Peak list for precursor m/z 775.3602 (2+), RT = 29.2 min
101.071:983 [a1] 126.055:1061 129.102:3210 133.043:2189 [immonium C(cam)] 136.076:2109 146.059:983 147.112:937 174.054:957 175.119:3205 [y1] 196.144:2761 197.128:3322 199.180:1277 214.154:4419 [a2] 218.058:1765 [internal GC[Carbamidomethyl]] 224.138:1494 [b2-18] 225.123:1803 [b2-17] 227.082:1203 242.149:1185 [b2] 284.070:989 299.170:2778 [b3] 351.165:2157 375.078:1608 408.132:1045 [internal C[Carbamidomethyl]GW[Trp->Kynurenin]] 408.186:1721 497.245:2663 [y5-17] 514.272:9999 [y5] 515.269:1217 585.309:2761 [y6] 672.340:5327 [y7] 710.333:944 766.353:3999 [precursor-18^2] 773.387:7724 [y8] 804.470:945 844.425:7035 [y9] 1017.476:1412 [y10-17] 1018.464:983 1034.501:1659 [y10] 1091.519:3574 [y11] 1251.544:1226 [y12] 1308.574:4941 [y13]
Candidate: QLGC[Carbamidomethyl]GW[Trp->Kynurenin]ATSAPGNAR (0.90)
PTMs: carbamidomethylation on C4 and oxidation to kynurenine on W6
Elemental formula: C63H100N22O22S
Calculated monoisotopic mass: 1548.7103 Da
Cleavages seen: 10 of 14
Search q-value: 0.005
Protein: Scavenger receptor cysteine-rich domain-containing protein DMBT1 (DMBT1, Q9UGM3)
Species: Homo sapiens
Order taken from the database: Q1-L2, P11-A14

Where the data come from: Species in the dataset: Mycobacterium tuberculosis and Homo sapiens. The sample: extract: FASP tryptic digest. Digestion: trypsin. Acquired on Q Exactive with HCD.